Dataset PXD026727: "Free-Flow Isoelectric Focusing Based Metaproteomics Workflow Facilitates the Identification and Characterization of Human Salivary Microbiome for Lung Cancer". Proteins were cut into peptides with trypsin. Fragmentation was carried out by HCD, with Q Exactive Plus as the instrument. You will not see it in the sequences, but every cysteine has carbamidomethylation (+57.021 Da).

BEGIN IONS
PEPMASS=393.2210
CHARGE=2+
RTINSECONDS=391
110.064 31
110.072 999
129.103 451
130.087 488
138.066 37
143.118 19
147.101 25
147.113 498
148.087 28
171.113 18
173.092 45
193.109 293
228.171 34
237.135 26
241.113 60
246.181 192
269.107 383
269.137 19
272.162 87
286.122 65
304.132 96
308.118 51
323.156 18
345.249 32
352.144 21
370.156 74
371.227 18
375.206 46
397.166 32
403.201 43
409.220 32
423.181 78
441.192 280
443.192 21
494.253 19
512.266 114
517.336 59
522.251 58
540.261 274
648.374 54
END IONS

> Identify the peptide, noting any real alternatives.
HMTGLVK
Posterior probability: 99%
Other contenders: none

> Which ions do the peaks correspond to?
[(110.072, "imm H"), (129.103, "y1-H2O"), (130.087, "y1-NH3"), (143.118, "internal GL-CO"), (147.113, "y1"), (171.113, "internal GL"), (228.171, "y2-H2O"), (241.113, "a2"), (246.181, "y2"), (269.107, "b2"), (272.162, "internal TGL"), (352.144, "b3-H2O"), (370.156, "b3"), (371.227, "internal TGLV"), (403.201, "internal MTGL"), (512.266, "a5"), (517.336, "y5"), (522.251, "b5-H2O"), (540.261, "b5"), (648.374, "y6")]

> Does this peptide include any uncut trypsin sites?
None.

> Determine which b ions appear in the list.
b2, b3 and b5.

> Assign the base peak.
m/z 110.072, ion imm H, the immonium ion of histidine.